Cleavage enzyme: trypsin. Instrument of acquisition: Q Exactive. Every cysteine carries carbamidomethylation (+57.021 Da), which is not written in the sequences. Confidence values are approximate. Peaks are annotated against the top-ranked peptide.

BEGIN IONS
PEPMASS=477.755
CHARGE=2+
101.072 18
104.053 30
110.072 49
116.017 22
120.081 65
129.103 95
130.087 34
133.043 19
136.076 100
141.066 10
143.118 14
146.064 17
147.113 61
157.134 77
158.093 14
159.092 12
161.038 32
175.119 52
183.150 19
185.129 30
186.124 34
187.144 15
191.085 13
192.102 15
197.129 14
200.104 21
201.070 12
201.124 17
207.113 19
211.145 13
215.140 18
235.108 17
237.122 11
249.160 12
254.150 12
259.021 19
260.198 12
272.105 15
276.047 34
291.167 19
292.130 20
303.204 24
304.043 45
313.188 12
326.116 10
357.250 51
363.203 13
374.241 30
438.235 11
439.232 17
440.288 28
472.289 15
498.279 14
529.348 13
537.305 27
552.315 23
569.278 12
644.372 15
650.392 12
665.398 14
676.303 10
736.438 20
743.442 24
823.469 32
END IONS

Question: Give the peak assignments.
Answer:
| m/z | ion |
|---|---|
| 104.05 | imm. M |
| 136.08 | imm. Y |
| 158.09 | y1-NH3 |
| 175.12 | y1 |
| 191.09 | a2 |
| 201.07 | b2-H2O |
| 272.11 | b3-H2O |
| 439.23 | y3 |
| 498.28 | b5-H2O |
| 552.32 | y4 |
| 665.40 | y5 |
| 736.44 | y6 |
| 823.47 | y7 |

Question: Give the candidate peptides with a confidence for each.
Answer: MSALLTYR
Match confidence: 0.95

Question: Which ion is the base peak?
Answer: Ion: imm. Y. m/z: 136.076. Corresponds to the immonium ion of tyrosine.